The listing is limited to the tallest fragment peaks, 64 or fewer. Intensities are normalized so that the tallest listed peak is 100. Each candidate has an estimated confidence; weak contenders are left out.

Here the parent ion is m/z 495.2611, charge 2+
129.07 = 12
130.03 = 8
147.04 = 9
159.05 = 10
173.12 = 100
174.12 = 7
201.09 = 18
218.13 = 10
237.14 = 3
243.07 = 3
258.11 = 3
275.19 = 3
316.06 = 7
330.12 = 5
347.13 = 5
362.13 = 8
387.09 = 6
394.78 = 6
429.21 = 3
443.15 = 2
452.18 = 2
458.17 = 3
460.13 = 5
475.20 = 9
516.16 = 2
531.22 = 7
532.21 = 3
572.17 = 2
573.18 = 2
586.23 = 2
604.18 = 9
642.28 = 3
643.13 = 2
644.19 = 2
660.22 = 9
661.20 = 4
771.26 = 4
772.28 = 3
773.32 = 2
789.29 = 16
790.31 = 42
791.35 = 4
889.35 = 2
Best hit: SLEEALEAK
Confidence in the match: 99%
Monoisotopic mass: 988.5077 Da
Protein: Myosin-9 (myh9.S, A0A1L8GGP5)
Residues: 1484-1492
Protein's organism: Xenopus laevis
Observed mass: 988.508 Da
Order not shown by the fragments: S1-L2
Peak assignments:
173.12: a2
201.09: b2
789.29: y7
129.07: y1-H2O
218.13: y2
147.04: y1
660.22: y6
531.22: y5
347.13: y3
460.13: y4
661.20: y6 M+1
771.26: y7-H2O
532.21: y5 M+1
642.28: y6-H2O
443.15: y4-NH3

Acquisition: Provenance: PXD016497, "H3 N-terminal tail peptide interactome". The sample originates from Xenopus laevis. Conditions of this sample: material: egg extract; extract: biotinylated H3.3 N-terminal tail peptide pull-down, streptavidin beads. Proteolytic enzyme: trypsin. Note that the data were acquired on Orbitrap Fusion with HCD fragmentation. Fragment masses are of low resolution, good to about 0.5 m/z.